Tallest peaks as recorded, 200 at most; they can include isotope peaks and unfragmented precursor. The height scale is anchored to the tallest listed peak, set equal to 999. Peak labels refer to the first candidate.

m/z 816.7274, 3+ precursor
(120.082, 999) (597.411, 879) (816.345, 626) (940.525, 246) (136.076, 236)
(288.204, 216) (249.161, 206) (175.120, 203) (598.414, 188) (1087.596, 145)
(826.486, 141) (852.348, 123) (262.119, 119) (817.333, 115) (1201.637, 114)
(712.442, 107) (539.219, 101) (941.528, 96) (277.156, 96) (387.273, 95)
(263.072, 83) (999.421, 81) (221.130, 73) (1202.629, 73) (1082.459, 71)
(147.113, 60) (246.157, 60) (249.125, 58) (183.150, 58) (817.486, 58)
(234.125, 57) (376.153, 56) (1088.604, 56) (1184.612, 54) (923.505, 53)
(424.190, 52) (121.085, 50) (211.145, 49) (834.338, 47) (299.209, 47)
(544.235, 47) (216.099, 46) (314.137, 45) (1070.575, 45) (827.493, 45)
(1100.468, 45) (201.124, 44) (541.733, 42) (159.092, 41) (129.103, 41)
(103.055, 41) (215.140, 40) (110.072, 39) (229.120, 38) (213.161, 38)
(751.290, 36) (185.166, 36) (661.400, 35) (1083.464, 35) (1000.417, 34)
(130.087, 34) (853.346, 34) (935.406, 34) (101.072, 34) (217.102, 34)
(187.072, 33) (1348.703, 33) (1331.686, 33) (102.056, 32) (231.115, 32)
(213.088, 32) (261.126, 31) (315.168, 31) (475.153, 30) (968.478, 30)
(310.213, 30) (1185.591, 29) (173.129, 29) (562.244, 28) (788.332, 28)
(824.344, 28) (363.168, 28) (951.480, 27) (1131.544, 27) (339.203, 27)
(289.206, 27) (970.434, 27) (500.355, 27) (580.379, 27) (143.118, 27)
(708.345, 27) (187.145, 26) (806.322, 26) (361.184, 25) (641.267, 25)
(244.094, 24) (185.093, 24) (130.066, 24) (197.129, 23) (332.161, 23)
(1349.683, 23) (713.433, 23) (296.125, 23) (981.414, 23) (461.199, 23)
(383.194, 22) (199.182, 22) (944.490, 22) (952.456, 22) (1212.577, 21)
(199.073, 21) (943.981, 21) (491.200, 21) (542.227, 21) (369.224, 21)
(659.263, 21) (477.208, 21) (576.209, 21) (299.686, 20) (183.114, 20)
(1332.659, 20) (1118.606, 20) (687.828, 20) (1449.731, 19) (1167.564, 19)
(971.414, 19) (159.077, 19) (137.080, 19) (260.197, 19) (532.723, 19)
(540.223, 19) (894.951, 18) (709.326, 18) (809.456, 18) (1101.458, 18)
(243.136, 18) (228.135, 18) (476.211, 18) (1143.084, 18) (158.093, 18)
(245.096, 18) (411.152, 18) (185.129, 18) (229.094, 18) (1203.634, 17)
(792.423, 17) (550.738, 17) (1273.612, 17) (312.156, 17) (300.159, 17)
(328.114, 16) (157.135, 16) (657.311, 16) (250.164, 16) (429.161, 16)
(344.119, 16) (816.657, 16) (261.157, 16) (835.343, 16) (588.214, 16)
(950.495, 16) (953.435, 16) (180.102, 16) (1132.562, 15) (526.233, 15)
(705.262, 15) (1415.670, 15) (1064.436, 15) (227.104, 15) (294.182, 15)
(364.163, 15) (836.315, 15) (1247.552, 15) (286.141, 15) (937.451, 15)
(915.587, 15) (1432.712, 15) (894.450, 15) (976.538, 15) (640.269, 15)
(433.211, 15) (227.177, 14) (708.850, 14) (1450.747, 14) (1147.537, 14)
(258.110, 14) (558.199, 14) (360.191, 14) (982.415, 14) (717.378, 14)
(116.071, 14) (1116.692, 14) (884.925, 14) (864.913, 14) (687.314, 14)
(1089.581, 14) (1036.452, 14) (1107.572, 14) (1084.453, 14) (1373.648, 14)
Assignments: y1 175.120, y2 288.204, y3 387.273, y4 500.355, y5 597.411, y5++ 299.209, y6 712.442, y7 826.486, y8 940.525, y9 1087.596, y10 1201.637, y11 1348.703, b2 277.156, b3 424.190, b4 539.219, b7 852.348, b8 999.421, b9 1100.468, y1-NH3 158.093, y5-NH3 580.379, y7-NH3 809.456, y8-NH3 923.505, y9-NH3 1070.575, y10-NH3 1184.612, y11-NH3 1331.686, b3-CH4SO 360.191, b7-H2O 834.338, b8-H2O 981.414, b9-H2O 1082.459, a2 249.161, int PL-CO 183.150, int DP-CO 185.093, int LV-CO 185.166, int PL 211.145, int DP 213.088, int LV 213.161, int TF-CO 221.130, int NN 229.094, int TF-H2O 231.115, int FN-CO 234.125, int TF 249.125, int LM[+15.9949] 261.126, int FN 262.119, int M[+15.9949]D 263.072, int PDT-H2O 296.125, int PLV 310.213, int PDT 314.137, int DPD 328.114, int NND 344.119, int TFN 363.168, int LM[+15.9949]D 376.153, int DPDT 429.161, int M[+15.9949]DPD 475.153, int PDTFTF 709.326, F immonium 120.082, Y immonium 136.076, F immonium isotope 121.085, Y immonium isotope 137.080, a2 isotope 250.164, y2 isotope 289.206, b4 isotope 540.223, y5 isotope 598.414, y7 isotope 827.493, b7-H2O isotope 835.343, b7 isotope 853.346, y8 isotope 941.528, b8-H2O isotope 982.415, b8 isotope 1000.417, b9-H2O isotope 1083.464, y9 isotope 1088.604
Sequences that fit: {"YLM[+15.9949]DPDTFTFNFNNDPLVLR": 0.99}
Formula: C112H162N26O34S
Matched intensity: 63%
Cleavages seen: 16 of 19
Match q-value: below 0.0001
Measured neutral mass: 2447.160 Da
Stretches of unproven order: Y1-L2, P5-T7

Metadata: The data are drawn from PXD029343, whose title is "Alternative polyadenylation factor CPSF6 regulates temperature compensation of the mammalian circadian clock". The sample was taken from Homo sapiens. The sample: strain: U-2 OS; material: cells. The digest was prepared with trypsin. Instrument: Q Exactive HF; fragmentation: HCD.